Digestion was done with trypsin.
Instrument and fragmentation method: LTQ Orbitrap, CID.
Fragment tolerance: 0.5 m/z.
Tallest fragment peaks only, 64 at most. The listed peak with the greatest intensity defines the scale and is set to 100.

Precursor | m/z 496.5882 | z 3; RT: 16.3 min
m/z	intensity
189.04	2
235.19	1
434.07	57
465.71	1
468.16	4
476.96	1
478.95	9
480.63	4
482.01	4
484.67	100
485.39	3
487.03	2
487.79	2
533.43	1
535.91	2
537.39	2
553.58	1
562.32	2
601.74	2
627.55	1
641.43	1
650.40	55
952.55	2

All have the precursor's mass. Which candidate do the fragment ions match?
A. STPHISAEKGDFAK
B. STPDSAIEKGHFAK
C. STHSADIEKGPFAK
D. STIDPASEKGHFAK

A

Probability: 0.99
Peak identities: 650.40: y12++; 562.32: b11++; 952.55: y9